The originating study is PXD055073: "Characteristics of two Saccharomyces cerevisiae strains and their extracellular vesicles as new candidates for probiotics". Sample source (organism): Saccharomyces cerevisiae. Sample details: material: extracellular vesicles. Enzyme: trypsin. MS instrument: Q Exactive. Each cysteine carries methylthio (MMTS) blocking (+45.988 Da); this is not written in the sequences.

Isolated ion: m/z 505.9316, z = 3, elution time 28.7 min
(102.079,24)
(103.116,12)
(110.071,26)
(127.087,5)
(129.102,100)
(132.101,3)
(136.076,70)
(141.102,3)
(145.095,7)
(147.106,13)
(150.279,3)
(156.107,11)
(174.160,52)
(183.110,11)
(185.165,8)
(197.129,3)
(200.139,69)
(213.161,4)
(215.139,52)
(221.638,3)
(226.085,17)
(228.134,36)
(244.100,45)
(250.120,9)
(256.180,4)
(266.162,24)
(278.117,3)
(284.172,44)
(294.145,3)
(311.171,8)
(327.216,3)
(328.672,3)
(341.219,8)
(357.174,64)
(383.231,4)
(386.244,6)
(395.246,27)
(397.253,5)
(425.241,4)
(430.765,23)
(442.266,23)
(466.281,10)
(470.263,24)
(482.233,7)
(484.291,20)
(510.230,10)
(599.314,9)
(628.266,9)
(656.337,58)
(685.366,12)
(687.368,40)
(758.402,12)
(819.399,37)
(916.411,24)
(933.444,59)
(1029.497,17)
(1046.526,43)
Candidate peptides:
1. IENIINYGDSIHK (prob. 98%)
Modified residues: none; Calculated mass: 1514.7729 Da; Error: +0.0 ppm; Share of listed intensity explained: 67%; Protein match: Glucan 1,3-beta-glucosidase 2 (EXG2, P52911); Location: 351-363; Residues the ladder does not order: I1-N3, H12-K13
Peaks accounted for:
y1-H2O: 129.102
imm Y: 136.076
internal-NI-CO: 200.139
b3: 357.174
y8: 933.444
y6: 656.337
a2: 215.139
y2: 284.172
y9: 1046.526
y7: 819.399
internal-NI: 228.134
imm H: 110.071
b4: 470.263
y2-H2O: 266.162
y8-NH3: 916.411
a4: 442.266
y4: 484.291
y9-NH3: 1029.497
y4-H2O: 466.281
y5: 599.314
internal-NII: 341.219
y3: 397.253
y6++: 328.672